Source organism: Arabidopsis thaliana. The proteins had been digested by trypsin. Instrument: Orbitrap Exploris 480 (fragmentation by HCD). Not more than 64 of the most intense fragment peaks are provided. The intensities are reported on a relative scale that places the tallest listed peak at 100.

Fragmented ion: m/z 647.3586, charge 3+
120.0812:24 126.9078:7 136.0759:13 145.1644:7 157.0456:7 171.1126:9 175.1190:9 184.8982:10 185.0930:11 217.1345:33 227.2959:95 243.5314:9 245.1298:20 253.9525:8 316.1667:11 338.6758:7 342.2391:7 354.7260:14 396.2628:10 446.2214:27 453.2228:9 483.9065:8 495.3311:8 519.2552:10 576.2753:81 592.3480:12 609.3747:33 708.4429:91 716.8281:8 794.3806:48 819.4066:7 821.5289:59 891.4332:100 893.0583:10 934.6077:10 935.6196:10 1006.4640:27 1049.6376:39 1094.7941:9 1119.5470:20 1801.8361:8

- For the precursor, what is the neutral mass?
  1939.054 Da, found by subtracting 1.00728 from the m/z and multiplying the difference by 3.

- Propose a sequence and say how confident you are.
  1. KPAVVNVIIDPFAGAESGR [0.99]

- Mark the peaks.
  120.0812  imm(F)
171.1126  AV internal
175.1190  y1+
217.1345  PF-CO internal
245.1298  PF internal
316.1667  PFA internal
354.7260  b7++
396.2628  b4+
446.2214  y9++
495.3311  b5+
519.2552  y5+
576.2753  y6+
592.3480  b6-NH3+
609.3747  b6+
708.4429  b7+
794.3806  y8+
821.5289  b8+
891.4332  y9+
934.6077  b9+
1006.4640  y10+
1049.6376  b10+
1119.5470  y11+

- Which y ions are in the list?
  y1, y5, y6, y8, y9, y10 and y11.

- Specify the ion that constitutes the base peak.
  Identity of m/z 891.4332: y9+ - the last 9 residues (PFAGAESGR), charge 1+.

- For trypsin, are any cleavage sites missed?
  The peptide contains none.